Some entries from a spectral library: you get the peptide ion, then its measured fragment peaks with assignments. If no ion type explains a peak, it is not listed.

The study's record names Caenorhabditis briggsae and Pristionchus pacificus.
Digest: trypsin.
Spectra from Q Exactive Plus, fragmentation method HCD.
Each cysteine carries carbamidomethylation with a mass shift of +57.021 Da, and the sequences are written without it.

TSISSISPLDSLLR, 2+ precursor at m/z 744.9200
  m/z 161.092: 7 a2
  m/z 171.076: 4 b2-H2O
  m/z 173.129: 10 SI-CO internal
  m/z 175.119: 8 y1
  m/z 189.087: 21 b2
  m/z 201.123: 15 SI internal
  m/z 270.145: 9 SIS-H2O internal
  m/z 284.161: 35 b3-H2O
  m/z 288.156: 7 SIS internal
  m/z 288.204: 3 y2
  m/z 302.171: 9 b3
  m/z 326.172: 3 PLD internal
  m/z 371.192: 11 b4-H2O
  m/z 375.188: 3 SISS internal
  m/z 389.204: 12 b4
  m/z 407.244: 3 y7^2
  m/z 450.764: 4 y8^2
  m/z 458.225: 13 b5-H2O
  m/z 476.236: 3 b5
  m/z 488.322: 11 y4
  m/z 541.813: 4 y10-H2O^2
  m/z 571.309: 8 b6-H2O
  m/z 589.321: 3 b6
  m/z 603.342: 3 y5
  m/z 658.339: 2 b7-H2O
  m/z 716.432: 2 y6
  m/z 735.907: 3 p-H2O^2
  m/z 813.484: 59 y7
  m/z 900.516: 100 y8
  m/z 1013.600: 29 y9
  m/z 1100.633: 30 y10
  m/z 1187.665: 50 y11
  m/z 1300.741: 5 y12
Confidence: 99%

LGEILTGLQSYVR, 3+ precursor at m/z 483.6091
  m/z 101.071: 24 Q immonium
  m/z 102.056: 5 E immonium
  m/z 136.076: 14 Y immonium
  m/z 143.118: 22 a2
  m/z 159.077: 7 TG internal
  m/z 171.113: 28 b2
  m/z 175.119: 35 y1
  m/z 187.072: 5 GE internal
  m/z 197.129: 5 LT-H2O internal
  m/z 199.180: 9 IL-CO internal
  m/z 215.140: 11 LT internal
  m/z 223.109: 5 SY-CO internal
  m/z 227.176: 9 IL internal
  m/z 242.148: 6 LQ internal
  m/z 243.134: 6 EI internal
  m/z 251.103: 5 SY internal
  m/z 257.161: 6 y2-NH3
  m/z 272.160: 15 a3
  m/z 274.187: 16 y2
  m/z 300.155: 44 b3
  m/z 317.669: 27 y5-H2O^2
  m/z 326.677: 8 y5^2
  m/z 385.246: 14 a4
  m/z 413.242: 20 b4
  m/z 437.251: 25 y3
  m/z 453.245: 5 y8-H2O^2
  m/z 498.333: 7 a5
  m/z 507.258: 5 y4-NH3
  m/z 524.284: 100 y4
  m/z 526.322: 6 b5
  m/z 634.332: 10 y5-H2O
  m/z 635.314: 29 y5-NH3
  m/z 652.343: 89 y5
  m/z 656.398: 10 a7
  m/z 666.381: 15 b7-H2O
  m/z 684.393: 19 b7
  m/z 765.429: 6 y6
  m/z 805.419: 6 y7-NH3
  m/z 822.452: 15 y7
  m/z 905.483: 6 y8-H2O
  m/z 923.487: 14 y8
Confidence: 99%

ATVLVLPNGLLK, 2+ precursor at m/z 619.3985
  m/z 86.097: 64 L/I immonium
  m/z 129.103: 8 y1-H2O
  m/z 130.086: 4 y1-NH3
  m/z 145.097: 10 a2
  m/z 147.113: 9 y1
  m/z 155.081: 12 b2-H2O
  m/z 173.092: 22 b2
  m/z 173.128: 6 TV-CO internal
  m/z 185.165: 25 VL-CO internal
  m/z 199.181: 8 LL-CO internal
  m/z 201.124: 7 TV internal
  m/z 211.144: 3 LP internal
  m/z 213.160: 34 VL internal
  m/z 227.175: 20 LL internal
  m/z 254.150: 100 b3-H2O
  m/z 260.197: 4 y2
  m/z 272.160: 47 b3
  m/z 296.197: 5 TVL-H2O internal
  m/z 312.227: 10 VLV internal
  m/z 314.208: 6 TVL internal
  m/z 357.250: 13 a4
  m/z 367.234: 11 b4-H2O
  m/z 382.211: 6 LPNG internal
  m/z 385.244: 39 b4
  m/z 413.276: 3 y4-NH3
  m/z 430.303: 7 y4
  m/z 456.317: 6 a5
  m/z 466.306: 10 b5-H2O
  m/z 484.314: 14 b5
  m/z 495.292: 5 PNGLL internal
  m/z 579.386: 5 b6-H2O
  m/z 624.372: 7 y6-NH3
  m/z 641.398: 63 y6
  m/z 754.483: 51 y7
  m/z 853.552: 49 y8
  m/z 966.637: 29 y9
  m/z 1065.702: 7 y10
Confidence: 99%

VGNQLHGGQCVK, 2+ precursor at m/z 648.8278
  m/z 101.072: 8 Q immonium
  m/z 110.072: 7 H immonium
  m/z 129.102: 28 a2
  m/z 130.086: 18 y1-NH3
  m/z 147.113: 49 y1
  m/z 157.098: 6 b2
  m/z 243.110: 13 NQ internal
  m/z 246.181: 11 y2
  m/z 271.140: 12 b3
  m/z 300.130: 11 GNQ internal
  m/z 382.176: 6 b4-NH3
  m/z 393.191: 15 y7^2
  m/z 399.201: 31 b4
  m/z 406.217: 13 y3
  m/z 484.285: 11 a5
  m/z 495.259: 9 b5-NH3
  m/z 505.250: 8 y9-NH3^2
  m/z 512.289: 9 b5
  m/z 570.789: 23 y10^2
  m/z 591.291: 12 y5
  m/z 599.293: 55 y11^2
  m/z 632.305: 8 b6-NH3
  m/z 639.819: 19 p-H2O^2
  m/z 640.318: 55 p-NH3^2
  m/z 706.353: 7 b7
  m/z 785.372: 100 y7
  m/z 891.438: 9 b9
  m/z 898.462: 32 y8
  m/z 1051.470: 12 b10
  m/z 1150.551: 11 b11
Confidence: 99%

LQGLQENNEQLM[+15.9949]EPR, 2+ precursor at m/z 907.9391
  m/z 171.113: 10 GL internal
  m/z 175.119: 17 y1
  m/z 225.123: 16 b2-NH3
  m/z 242.150: 76 b2
  m/z 272.172: 100 y2
  m/z 299.172: 89 b3
  m/z 384.261: 33 a4
  m/z 401.215: 44 y3
  m/z 412.257: 15 b4
  m/z 540.315: 19 b5
  m/z 548.251: 38 y4
  m/z 661.330: 34 y5
  m/z 693.315: 10 y11-H2O^2
  m/z 693.816: 12 y11-H2O^2 13C
  m/z 702.320: 17 y11^2
  m/z 787.373: 10 y13^2
  m/z 789.396: 34 y6
  m/z 842.888: 9 y14-NH3^2
  m/z 851.395: 13 y14^2
  m/z 880.414: 8 b8-NH3
  m/z 898.935: 11 p-H2O^2
  m/z 899.430: 43 p-NH3^2
  m/z 918.438: 26 y7
  m/z 1032.482: 30 y8
  m/z 1137.522: 9 b10-NH3
  m/z 1146.521: 47 y9
  m/z 1211.564: 17 y10-CH4SO
  m/z 1257.545: 10 y10-H2O
  m/z 1275.557: 63 y10
  m/z 1386.598: 14 y11-NH3
  m/z 1403.616: 54 y11
  m/z 1509.728: 21 y13-CH4SO
  m/z 1573.730: 30 y13
  m/z 1574.726: 45 y13 13C
Confidence: 99%